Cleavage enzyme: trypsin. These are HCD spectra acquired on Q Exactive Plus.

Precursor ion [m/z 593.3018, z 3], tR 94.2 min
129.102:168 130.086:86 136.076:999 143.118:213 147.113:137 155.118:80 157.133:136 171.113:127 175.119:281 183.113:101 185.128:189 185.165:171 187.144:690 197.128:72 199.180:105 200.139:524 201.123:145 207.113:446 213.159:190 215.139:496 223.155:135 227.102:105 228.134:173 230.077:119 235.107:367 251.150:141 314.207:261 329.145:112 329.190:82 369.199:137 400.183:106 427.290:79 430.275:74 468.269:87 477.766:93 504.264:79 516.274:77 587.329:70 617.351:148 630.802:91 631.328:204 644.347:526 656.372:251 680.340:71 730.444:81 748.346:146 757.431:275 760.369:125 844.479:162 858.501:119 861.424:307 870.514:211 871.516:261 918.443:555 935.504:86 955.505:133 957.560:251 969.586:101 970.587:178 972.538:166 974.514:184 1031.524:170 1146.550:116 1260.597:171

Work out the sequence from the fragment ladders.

With m/z 593.3018 and charge 3+, the precursor has a neutral mass of 1776.884 Da.

y series read C-terminus first; origin at water plus a proton (19.018):
y1 175.119: +156.101 = R
y2 369.199: +194.080 = H(+57.02)
y3 468.269: +99.070 = V
y4 631.328: +163.059 = Y
y5 760.369: +129.041 = E
y6 861.424: +101.055 = T
y7 918.443: +57.019 = G
y8 1031.524: +113.081 = L/I
y9 1146.550: +115.026 = D
y10 1260.597: +114.047 = N
MH+ - last y ion: 517.29 = a gap, left open

Reading, N- to C-terminus: <517.29>NDLGTEYVH[+57.0215]R (unresolved stretches are given as masses). L is written for L/I.

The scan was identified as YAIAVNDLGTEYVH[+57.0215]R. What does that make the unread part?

Gap 517.29 -> YAIAV (517.290)
The whole peptide comes to 1776.879 Da, against 1776.884 measured.

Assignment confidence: probable, 90%
Matched peaks:
175.119	y(1)
369.199	y(2)
468.269	y(3)
631.328	y(4)
760.369	y(5)
861.424	y(6)
918.443	y(7)
1031.524	y(8)
516.274	y(8)(2+)
1146.550	y(9)
1260.597	y(10)
630.802	y(10)(2+)
680.340	y(11)(2+)
235.107	b(2)
207.113	a(2)
329.145	int(VND)
400.183	int(AVND)
136.076	Imm-Y